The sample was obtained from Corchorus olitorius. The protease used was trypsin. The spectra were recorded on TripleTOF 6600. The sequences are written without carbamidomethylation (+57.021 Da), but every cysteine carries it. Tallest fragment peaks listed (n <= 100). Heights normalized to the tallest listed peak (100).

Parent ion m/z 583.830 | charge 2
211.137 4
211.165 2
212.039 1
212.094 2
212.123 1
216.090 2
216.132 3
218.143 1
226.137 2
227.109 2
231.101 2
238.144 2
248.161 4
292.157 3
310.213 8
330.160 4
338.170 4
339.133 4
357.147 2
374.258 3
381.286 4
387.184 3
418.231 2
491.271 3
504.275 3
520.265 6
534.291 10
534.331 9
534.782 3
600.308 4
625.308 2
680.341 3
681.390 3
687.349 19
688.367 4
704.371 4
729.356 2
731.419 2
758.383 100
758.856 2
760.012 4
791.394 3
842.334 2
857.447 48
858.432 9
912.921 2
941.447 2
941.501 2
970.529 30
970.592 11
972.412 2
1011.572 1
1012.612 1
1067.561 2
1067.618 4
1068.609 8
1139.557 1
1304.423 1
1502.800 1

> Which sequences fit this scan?
1. VPLVASYVYR (99%)

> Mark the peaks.
y2+ 338.170
y4+ 600.308
y5+ 687.349
y6+ 758.383
y7+ 857.447
y8+ 970.529
y9+ 1067.561
y9++ 534.291
b3+ 310.213

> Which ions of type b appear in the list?
b3.

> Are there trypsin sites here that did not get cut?
None.

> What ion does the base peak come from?
The identity of the m/z 758.383 peak is y6+: the last 6 residues (ASYVYR), charge 1+.

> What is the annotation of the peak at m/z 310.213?
Peak m/z 310.213 -> b3+: the first 3 residues (VPL), charge 1+.